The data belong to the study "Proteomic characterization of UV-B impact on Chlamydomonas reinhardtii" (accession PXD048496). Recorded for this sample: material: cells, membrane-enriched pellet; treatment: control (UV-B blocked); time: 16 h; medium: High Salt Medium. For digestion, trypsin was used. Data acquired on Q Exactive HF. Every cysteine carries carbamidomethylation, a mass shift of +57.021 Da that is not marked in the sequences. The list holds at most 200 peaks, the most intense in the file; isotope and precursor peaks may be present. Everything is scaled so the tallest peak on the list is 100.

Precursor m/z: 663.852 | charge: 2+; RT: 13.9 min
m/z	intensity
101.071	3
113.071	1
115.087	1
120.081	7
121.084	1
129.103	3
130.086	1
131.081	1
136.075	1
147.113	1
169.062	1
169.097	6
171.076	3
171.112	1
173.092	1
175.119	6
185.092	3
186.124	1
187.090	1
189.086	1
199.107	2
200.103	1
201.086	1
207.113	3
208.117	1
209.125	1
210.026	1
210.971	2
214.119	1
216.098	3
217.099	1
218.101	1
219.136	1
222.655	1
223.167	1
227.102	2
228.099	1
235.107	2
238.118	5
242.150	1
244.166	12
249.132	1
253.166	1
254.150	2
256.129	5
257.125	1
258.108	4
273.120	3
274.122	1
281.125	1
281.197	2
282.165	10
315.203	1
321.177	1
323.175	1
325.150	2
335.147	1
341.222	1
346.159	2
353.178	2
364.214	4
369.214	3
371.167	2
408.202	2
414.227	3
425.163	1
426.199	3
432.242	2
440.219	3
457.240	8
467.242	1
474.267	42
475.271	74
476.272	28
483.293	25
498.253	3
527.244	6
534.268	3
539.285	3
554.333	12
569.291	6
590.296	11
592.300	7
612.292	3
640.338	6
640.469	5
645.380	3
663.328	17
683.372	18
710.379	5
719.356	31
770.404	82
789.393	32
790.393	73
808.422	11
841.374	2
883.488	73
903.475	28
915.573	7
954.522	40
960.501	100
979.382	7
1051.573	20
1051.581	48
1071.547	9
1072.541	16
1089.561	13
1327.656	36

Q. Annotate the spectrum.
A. 129.103 -> y1-H2O, 130.086 -> y1-NH3, 147.113 -> y1, 171.076 -> b2-H2O, 189.086 -> b2, 238.118 -> int(SPA-H2O), 244.166 -> y2, 256.129 -> int(SPA), 258.108 -> b3-H2O, 315.203 -> y3, 369.214 -> y4-NH3, 426.199 -> b5-H2O, 483.293 -> y5, 498.253 -> int(PALSE), 539.285 -> b6-H2O, 554.333 -> y6, 569.291 -> int(PALSEA), 683.372 -> y7, 770.404 -> y8, 883.488 -> y9, 954.522 -> y10, 1051.581 -> y11

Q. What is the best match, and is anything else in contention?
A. TSSPALSEAPAAPK [0.99]

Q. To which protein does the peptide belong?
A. Ubiquitin thioesterase OTU (CHLRE_06g274700v5, A0A2K3DNK4), residues 2 to 15.

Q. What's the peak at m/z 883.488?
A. m/z 883.488 is y9: the last 9 residues (LSEAPAAPK), charge 1+.

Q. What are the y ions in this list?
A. y1, y2, y3, y5, y6, y7, y8, y9, y10 and y11.